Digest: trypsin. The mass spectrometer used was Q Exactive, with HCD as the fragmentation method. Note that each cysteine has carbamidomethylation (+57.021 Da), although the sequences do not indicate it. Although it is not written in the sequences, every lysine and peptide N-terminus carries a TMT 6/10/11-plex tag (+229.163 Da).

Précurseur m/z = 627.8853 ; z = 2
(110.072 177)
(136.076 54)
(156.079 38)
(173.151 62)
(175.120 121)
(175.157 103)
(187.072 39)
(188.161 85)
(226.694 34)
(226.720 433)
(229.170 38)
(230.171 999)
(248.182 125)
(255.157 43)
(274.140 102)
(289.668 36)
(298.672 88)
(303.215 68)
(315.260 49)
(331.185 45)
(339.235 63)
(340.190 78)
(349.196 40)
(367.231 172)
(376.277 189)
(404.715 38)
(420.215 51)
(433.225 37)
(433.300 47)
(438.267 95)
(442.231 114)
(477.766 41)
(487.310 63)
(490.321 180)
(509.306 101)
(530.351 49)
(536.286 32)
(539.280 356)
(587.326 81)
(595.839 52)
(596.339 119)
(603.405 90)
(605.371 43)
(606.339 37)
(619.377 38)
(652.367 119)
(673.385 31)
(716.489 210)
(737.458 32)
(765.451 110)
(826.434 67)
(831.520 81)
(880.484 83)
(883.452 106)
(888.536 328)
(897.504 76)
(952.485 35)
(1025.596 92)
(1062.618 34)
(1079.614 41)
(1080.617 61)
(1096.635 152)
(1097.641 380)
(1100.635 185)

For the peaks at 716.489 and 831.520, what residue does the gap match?
Gap: 115.031 | Match: aspartate (D) | Residue mass: 115.027

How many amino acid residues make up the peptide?
A total of 7 residues.

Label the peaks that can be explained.
376.28: y(1) +K
490.32: y(2) +N
603.41: y(3) +L
716.49: y(4) +L
831.52: y(5) +D
888.54: y(6) +G
367.23: b(1) +H
539.28: b(3) +GD
652.37: b(4) +L
765.45: b(5) +L
339.24: a(1)
737.46: a(5)
619.38: p-NH3(2+)
110.07: imm(H)
230.17: tag ion

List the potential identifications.
HGDLLNK (secure, 99%)

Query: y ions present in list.
y1, y2, y3, y4, y5 and y6.

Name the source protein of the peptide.
Stearoyl-[acyl-carrier-protein] 9-desaturase 7, chloroplastic (FAB2, O22832), residues 184 to 190 (shared; other genes: 18).

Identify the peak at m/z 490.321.
m/z 490.321 is y(2): the last 2 residues (NK), charge 1+.